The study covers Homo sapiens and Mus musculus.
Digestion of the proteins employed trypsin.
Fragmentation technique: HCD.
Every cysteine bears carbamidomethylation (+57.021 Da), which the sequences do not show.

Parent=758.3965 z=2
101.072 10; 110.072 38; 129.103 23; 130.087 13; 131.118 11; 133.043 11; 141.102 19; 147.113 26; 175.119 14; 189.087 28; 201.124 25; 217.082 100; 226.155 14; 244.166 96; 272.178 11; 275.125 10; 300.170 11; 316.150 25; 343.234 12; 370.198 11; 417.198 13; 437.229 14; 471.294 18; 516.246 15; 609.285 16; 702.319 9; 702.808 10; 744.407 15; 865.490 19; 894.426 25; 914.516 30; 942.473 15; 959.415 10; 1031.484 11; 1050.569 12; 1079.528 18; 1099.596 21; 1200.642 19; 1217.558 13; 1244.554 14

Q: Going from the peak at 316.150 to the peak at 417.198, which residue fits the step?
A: The gap is 101.048, which matches threonine (T), residue mass 101.048.

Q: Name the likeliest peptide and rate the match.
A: SEVTGQGLCIGAVPK - 99%

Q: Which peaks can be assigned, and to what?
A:
217.082  b(2)
244.166  y(2)
914.516  y(9)
189.087  a(2)
147.113  y(1)
201.124  internal VT
316.150  b(3)
129.103  y(1)-H2O
1099.596  y(11)
1200.642  y(12)
471.294  y(5)
744.407  y(7)
226.155  y(2)-H2O
130.087  y(1)-NH3
417.198  b(4)
343.234  y(3)
133.043  imm. C(cam)
101.072  imm. Q

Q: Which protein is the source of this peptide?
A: Envelope glycoprotein (env, Q60589, Mus musculus), residues 378 to 392 (shared; other genes: 7).

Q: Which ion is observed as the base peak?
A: The m/z 217.082 peak is b(2), meaning the first 2 residues (SE), charge 1+.

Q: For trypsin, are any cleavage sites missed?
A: None.

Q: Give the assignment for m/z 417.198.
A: The signal at m/z 417.198 is annotated b(4): the first 4 residues (SEVT), charge 1+.